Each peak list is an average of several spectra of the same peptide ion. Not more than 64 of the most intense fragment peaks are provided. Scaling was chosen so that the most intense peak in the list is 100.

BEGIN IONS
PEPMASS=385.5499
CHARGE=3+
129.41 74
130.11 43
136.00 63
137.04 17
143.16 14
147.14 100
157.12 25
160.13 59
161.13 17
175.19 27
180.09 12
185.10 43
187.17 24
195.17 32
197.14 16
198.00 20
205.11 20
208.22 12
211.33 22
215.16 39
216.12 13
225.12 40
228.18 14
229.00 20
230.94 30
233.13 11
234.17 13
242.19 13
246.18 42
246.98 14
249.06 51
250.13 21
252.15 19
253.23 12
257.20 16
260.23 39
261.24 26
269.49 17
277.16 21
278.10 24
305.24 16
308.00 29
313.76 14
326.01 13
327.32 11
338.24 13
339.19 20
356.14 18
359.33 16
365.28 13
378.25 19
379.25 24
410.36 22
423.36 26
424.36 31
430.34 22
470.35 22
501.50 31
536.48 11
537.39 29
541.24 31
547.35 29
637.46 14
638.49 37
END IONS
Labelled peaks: {"147.14": "y1", "246.18": "y2", "359.33": "y3", "430.34": "y4", "501.50": "y5", "308.00": "y6(2+)", "356.14": "b3", "470.35": "b4", "541.24": "b5"}
Rank 1: MSHNALAALVK
Reliability: high, 99%
Formula: C50H87N15O14S; Calculated mass: 1153.6278 Da; Matched intensity: 19%; Order taken from the database: M1-H3

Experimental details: Biological source: Zea mays. Ions fragmented via HCD. Fragments were measured at unit resolution, so match them within 0.5 m/z.